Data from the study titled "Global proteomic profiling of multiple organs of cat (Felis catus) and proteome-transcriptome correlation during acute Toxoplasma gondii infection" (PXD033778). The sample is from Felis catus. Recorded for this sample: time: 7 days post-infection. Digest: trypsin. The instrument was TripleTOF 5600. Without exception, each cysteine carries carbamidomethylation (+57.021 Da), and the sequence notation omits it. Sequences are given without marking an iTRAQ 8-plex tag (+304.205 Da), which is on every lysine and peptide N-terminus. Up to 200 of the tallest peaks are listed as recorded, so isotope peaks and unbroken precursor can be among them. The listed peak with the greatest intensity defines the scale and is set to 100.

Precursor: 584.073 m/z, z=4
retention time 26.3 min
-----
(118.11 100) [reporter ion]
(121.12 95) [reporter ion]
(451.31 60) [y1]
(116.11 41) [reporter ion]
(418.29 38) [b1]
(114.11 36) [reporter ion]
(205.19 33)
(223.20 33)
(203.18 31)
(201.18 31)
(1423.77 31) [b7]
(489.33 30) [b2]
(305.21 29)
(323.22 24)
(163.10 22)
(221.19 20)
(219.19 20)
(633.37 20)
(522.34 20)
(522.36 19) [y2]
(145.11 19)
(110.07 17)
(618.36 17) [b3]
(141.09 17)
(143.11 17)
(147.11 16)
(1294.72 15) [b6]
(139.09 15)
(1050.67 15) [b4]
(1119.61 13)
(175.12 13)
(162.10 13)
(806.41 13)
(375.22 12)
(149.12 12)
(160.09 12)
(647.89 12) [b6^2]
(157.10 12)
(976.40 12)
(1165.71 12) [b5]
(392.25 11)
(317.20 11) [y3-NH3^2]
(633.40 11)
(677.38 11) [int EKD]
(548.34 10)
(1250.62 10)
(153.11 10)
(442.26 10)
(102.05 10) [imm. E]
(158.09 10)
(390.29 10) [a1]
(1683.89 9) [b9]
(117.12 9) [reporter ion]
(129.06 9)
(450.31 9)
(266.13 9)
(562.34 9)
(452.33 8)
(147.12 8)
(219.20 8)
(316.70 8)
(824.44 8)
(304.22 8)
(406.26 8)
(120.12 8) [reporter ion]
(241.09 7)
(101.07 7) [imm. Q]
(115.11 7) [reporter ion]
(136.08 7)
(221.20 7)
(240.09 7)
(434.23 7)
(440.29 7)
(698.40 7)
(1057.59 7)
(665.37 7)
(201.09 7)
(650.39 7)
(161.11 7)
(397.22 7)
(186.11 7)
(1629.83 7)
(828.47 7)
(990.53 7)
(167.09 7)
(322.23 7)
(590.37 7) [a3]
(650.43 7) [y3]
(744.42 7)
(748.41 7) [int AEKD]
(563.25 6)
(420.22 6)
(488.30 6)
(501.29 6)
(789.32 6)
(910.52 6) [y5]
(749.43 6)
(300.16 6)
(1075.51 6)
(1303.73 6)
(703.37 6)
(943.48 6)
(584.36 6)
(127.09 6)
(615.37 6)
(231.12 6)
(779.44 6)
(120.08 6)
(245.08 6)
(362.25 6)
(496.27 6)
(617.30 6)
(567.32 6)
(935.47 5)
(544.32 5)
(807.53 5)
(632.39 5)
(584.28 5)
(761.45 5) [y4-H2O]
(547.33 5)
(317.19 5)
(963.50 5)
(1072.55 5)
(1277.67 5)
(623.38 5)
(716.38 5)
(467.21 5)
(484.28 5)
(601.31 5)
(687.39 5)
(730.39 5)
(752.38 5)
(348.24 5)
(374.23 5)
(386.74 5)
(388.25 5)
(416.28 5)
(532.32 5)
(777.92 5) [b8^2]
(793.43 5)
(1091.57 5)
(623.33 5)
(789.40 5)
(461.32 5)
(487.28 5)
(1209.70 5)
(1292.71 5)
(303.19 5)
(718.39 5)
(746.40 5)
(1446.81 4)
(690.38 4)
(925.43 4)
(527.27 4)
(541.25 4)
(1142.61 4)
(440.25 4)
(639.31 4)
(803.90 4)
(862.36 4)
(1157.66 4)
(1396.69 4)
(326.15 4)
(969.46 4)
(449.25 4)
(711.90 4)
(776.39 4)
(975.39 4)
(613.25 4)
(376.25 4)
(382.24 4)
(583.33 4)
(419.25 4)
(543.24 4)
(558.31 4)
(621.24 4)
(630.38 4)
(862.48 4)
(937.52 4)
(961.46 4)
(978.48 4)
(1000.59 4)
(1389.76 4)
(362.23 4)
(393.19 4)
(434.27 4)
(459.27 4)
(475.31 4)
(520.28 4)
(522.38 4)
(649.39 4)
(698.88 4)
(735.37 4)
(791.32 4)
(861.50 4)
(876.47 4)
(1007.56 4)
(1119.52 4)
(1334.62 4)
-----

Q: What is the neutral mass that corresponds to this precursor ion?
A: In daltons, 2332.263, from (m/z − 1.00728) × 4.

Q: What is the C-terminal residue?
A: Lysine (K)

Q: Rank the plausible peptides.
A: LAEKDEEMEQAK
Match probability: 0.99

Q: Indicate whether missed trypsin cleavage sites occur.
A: n = 1; after K4.